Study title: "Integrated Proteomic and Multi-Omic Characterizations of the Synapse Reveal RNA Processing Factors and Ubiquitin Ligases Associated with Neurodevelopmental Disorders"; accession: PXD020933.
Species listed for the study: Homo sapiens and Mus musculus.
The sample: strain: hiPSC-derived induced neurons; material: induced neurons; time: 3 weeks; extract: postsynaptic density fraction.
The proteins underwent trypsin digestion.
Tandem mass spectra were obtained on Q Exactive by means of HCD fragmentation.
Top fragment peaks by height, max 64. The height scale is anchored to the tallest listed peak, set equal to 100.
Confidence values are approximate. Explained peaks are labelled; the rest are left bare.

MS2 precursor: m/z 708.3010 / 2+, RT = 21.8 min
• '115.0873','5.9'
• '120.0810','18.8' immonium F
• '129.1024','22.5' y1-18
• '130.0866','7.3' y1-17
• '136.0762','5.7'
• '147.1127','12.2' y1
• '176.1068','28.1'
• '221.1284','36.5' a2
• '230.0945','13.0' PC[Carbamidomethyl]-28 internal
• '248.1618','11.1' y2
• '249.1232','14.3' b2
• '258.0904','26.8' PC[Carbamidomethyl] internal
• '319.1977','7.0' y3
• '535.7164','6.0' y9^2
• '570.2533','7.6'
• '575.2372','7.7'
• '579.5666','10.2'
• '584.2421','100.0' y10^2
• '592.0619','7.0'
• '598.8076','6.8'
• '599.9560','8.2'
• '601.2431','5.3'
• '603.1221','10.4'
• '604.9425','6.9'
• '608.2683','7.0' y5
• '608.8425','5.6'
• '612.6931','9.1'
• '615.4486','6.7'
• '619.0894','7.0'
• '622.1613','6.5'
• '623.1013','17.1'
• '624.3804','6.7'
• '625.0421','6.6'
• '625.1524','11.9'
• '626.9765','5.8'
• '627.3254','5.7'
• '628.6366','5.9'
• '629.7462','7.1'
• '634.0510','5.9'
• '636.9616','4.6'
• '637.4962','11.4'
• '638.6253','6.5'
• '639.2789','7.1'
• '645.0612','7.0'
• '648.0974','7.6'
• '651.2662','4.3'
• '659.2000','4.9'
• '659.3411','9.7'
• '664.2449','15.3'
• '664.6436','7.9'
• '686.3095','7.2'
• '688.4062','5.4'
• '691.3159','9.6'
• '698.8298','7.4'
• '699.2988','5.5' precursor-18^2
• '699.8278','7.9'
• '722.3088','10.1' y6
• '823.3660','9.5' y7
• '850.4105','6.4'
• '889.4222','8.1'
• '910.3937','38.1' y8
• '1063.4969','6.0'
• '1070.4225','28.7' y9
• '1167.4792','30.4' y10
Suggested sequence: FTPC[Carbamidomethyl]STNC[Carbamidomethyl]EATK (very high)
Modified residues: carbamidomethylation on C4 and carbamidomethylation on C8; Intensity explained: 53%; Organism: Homo sapiens; Neutral mass: 1414.587 Da